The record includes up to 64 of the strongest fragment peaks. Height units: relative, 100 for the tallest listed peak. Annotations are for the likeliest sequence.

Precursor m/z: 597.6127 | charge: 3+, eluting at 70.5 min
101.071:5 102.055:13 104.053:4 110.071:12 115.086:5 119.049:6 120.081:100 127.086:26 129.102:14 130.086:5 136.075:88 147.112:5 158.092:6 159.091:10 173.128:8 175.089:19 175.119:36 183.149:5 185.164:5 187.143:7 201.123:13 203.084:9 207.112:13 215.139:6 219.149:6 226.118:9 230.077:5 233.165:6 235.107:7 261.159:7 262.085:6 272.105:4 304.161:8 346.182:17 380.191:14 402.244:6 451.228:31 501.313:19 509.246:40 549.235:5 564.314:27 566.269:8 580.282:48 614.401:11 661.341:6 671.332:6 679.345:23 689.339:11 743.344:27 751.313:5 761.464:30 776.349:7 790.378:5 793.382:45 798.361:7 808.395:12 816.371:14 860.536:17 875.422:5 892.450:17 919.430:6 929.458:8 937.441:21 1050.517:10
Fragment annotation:
102.06	imm. E
104.05	imm. M
120.08	imm. F
158.09	y1-NH3
175.09	a2
175.12	y1
203.08	b2
226.12	y3 2+
272.11	b3-H2O
304.16	y2
451.23	y3
564.31	y4
679.35	y5
751.31	b7
776.35	y6-NH3
793.38	y6
875.42	y7-NH3
892.45	y7
Candidate: AMSIM(+15.99)NSFVNDLFER isolated at M+1 (very likely, 95%)
Modified residues: oxidation on M5
Calculated mass: 1788.8175 Da
Share of listed intensity explained: 37%
Backbone bonds with an ion: 9 of 14
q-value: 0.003
Neutral mass: 1789.816 Da (M+1 peak)

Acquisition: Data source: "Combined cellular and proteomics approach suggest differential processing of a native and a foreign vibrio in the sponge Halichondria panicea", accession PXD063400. Conditions of this sample: organism: Halichondria panicea; material: dissociated sponge cells. Digestion of the proteins employed trypsin. MS instrument: Q Exactive Plus | fragmentation: HCD.